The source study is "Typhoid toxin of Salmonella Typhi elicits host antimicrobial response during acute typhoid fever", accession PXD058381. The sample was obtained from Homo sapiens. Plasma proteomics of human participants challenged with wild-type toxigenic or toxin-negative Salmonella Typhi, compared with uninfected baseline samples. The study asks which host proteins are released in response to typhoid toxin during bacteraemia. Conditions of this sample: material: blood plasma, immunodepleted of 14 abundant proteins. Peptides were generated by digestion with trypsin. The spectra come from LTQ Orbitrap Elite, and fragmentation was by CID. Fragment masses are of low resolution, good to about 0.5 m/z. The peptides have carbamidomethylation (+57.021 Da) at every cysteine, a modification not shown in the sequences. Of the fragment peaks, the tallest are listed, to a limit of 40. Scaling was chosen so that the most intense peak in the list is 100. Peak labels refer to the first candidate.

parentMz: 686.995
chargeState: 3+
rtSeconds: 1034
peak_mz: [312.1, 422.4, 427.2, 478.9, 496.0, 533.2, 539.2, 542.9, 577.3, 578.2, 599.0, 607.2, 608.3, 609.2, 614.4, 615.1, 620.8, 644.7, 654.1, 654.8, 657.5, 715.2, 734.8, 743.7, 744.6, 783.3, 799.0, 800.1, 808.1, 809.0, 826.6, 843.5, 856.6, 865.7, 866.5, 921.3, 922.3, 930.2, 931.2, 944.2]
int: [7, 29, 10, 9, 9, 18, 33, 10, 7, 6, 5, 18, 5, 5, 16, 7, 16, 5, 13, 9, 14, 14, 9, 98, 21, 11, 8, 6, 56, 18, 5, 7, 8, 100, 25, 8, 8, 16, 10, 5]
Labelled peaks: 843.5 [y7], 422.4 [y7(2+)], 478.9 [y8(2+)], 542.9 [y9(2+)], 607.2 [y10(2+)], 715.2 [y12(2+)], 743.7 [y13(2+)], 496.0 [y13(3+)], 539.2 [y14(3+)], 865.7 [y15(2+)], 930.2 [y16(2+)], 654.1 [y17(3+)], 657.5 [b12(2+)], 312.1 [b3-18], 427.2 [y3-18 or b4-18], 808.1 [y14(2+) or b15(2+)]
Leading candidate: (+27.99)-ATEDEGSEQKIPEATNRR 0.75; alternatively AT(+27.99)EDEGSEQKIPEATNRR 0.05
From protein: Antithrombin-III (SERPINC1, P01008) | Location: 62-79 | Protein's organism: Homo sapiens | Neutral mass: 2057.963 Da